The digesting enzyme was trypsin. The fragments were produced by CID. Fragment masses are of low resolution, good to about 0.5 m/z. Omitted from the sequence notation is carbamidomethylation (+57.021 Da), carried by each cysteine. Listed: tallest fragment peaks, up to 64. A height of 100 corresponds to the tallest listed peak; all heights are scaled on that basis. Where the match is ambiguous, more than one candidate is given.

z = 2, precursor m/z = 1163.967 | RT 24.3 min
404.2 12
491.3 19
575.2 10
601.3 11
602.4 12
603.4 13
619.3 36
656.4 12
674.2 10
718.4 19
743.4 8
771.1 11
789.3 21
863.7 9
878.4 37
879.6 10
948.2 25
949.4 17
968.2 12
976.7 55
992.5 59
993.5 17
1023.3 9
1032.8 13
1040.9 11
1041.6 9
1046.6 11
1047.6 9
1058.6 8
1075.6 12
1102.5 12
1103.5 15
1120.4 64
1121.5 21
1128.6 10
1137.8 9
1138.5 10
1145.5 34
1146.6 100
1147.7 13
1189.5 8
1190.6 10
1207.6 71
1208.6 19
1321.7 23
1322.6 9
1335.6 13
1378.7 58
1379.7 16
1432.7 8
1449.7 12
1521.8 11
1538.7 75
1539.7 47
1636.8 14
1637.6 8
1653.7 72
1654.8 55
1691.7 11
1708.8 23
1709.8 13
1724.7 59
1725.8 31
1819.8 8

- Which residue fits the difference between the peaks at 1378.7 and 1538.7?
  The peaks are 160.0 apart, matching cysteine (C) with carbamidomethylation with residue mass 160.0.

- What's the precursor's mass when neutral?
  Neutral mass: 2325.919 Da; formula: (m/z − 1.00728) × 2.

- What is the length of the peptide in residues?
  The peptide has 21 residues.

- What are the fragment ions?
  m/z 404.2: y3+ +CPK
m/z 491.3: y4+ +S
m/z 619.3: y5+ +Q
m/z 718.4: y6+ +V
m/z 878.4: y7+ +C
m/z 992.5: y8+ +N
m/z 1207.6: y10+ +SQ
m/z 1321.7: y11+ +N
m/z 1378.7: y12+ +G
m/z 1538.7: y13+ +C
m/z 1653.7: y14+ +D
m/z 1724.7: y15+ +A
m/z 948.2: y17++ +GL
m/z 976.7: y18++ +G
m/z 1040.9: y19++ +E
m/z 603.4: b6+
m/z 674.2: b7+ +A
m/z 789.3: b8+ +D
m/z 949.4: b9+ +C
m/z 1120.4: b11+ +GN
m/z 1335.6: b13+ +SQ
m/z 1449.7: b14+ +N
m/z 1708.8: b16+ +CV
m/z 601.3: y5-H2O+
m/z 602.4: y5-NH3+
m/z 1636.8: y14-NH3+
m/z 656.4: b7-H2O+
m/z 1189.5: b12-H2O+
m/z 1691.7: b16-NH3+
m/z 575.2: a6+
m/z 1102.5: b11-H2O+ or y9-H2O+
m/z 1103.5: b11-NH3+ or y9-NH3+
m/z 1190.6: y10-NH3+ or b12-NH3+
m/z 1819.8: y16-H2O+ or b17-NH3+
m/z 879.6: y7+ iso1
m/z 993.5: y8+ iso1
m/z 1121.5: b11+ iso1
m/z 1208.6: y10+ iso1
m/z 1322.6: y11+ iso1
m/z 1379.7: y12+ iso1
m/z 1539.7: y13+ iso1
m/z 1637.6: y14-NH3+ iso1
m/z 1654.8: y14+ iso1
m/z 1709.8: b16+ iso1
m/z 1725.8: y15+ iso1

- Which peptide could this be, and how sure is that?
  MDEGGLADCGNSQNCVQSCPK
ID confidence: 99%

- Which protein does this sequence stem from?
  Succinate dehydrogenase iron-sulfur subunit (sdhB, P08066), residues 204 to 224.